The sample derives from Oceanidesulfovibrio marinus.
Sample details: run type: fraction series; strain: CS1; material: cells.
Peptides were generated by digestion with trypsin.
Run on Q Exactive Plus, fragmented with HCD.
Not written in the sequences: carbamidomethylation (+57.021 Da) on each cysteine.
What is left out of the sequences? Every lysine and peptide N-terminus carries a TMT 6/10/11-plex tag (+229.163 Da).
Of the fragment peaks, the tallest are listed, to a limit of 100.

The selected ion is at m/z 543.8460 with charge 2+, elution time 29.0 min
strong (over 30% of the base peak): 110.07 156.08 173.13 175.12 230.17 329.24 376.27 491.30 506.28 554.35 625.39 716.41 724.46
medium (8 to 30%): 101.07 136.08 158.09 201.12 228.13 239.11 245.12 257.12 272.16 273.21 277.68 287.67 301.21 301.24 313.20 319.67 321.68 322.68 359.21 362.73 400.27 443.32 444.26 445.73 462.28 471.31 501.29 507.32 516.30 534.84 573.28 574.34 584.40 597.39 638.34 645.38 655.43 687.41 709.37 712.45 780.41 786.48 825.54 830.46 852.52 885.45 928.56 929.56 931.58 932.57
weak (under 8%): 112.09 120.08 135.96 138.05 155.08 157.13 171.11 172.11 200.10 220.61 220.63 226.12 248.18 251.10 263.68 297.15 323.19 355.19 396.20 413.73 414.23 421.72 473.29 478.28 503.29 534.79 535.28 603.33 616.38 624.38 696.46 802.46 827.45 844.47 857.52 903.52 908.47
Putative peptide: AVAIAGISR (firm)
Chemical formula: C45[13C]4H88N13[15N]O13 | Matched intensity: 21% | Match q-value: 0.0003 | Organism: Oceanidesulfovibrio marinus | Residues whose order the peaks leave open: none
Peak labels: 175.12 y1, 503.29 y5, 616.38 y6, 687.41 y7, 786.48 y8, 301.21 b1, 400.27 b2, 471.31 b3, 584.40 b4, 655.43 b5, 712.45 b6, 825.54 b7, 158.09 y1-NH3, 245.12 y2-NH3, 273.21 a1, 443.32 a3, 534.84 prec-H2O++, 112.09 imm. R-NH3, 230.17 intact tag
Probably co-isolated: VPQAVQAAM[Oxidation]DK, 3+, precursor 544.64. Ions: 376.27 y1, 491.30 y2, 554.35 b3, 625.39 b4, 638.34 y3, 709.37 y4, 724.46 b5, 780.41 y5, 852.52 b6, 908.47 y6